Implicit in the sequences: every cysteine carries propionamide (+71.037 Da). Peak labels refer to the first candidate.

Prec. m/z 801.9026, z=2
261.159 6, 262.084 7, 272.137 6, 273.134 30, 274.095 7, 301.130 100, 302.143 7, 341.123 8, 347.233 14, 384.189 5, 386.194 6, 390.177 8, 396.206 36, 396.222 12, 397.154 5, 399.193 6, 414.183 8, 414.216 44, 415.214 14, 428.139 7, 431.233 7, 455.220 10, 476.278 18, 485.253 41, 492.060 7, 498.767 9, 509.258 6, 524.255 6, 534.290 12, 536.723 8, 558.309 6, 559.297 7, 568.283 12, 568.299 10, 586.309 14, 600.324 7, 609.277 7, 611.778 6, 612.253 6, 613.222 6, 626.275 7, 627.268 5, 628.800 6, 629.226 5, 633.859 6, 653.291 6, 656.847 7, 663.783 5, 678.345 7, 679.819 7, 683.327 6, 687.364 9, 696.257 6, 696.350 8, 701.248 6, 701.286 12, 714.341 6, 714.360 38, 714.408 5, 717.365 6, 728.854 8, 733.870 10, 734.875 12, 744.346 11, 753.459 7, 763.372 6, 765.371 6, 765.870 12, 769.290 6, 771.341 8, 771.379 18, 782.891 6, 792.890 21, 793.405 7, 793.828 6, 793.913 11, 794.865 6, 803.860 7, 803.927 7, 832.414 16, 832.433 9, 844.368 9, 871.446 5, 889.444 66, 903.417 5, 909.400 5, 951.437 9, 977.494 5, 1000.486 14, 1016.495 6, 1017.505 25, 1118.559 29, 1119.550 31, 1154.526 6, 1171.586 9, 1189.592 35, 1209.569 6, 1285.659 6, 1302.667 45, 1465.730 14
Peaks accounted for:
347.233 → y3
476.278 → y4
832.414 → y7
889.444 → y8
1017.505 → y9
509.258 → y9++
1118.559 → y10
1189.592 → y11
1302.667 → y12
1465.730 → y13
301.130 → b2
414.216 → b3
485.253 → b4
586.309 → b5
714.360 → b6
771.379 → b7
386.194 → b7++
628.800 → b11++
728.854 → b13++
717.365 → y6-H2O
871.446 → y8-H2O
1000.486 → y9-NH3
1171.586 → y11-H2O
1285.659 → y12-NH3
396.206 → b3-H2O
568.283 → b5-H2O
696.350 → b6-H2O
273.134 → a2
558.309 → a5
792.890 → precursor-H2O++
384.189 → internal-TQGP
414.183 → internal-QGPM
Proposed sequence: HYIATQGPMQETVK
ID confidence: 0.99
Formula: C70H111N19O22S
Calculated mass: 1601.7872 Da
Precursor mass error: +2.2 ppm
Intensity explained: 58%
Cleavages seen: 10 of 13
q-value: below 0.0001
From protein: Receptor-type tyrosine-protein phosphatase T (PTPRT, O14522)
Residues: 956-969
Protein's organism: Homo sapiens
Measured neutral mass: 1601.791 Da
Order not shown by the fragments: P8-Q10, T12-V13

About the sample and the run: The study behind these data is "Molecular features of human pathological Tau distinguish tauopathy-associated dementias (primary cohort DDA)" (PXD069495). Sample: Homo sapiens. Conditions of this sample: material: cerebral cortex; clinical group: Alzheimer disease; extract: sarkosyl-insoluble fraction. Proteolytic enzyme: trypsin. Instrument = timsTOF Pro.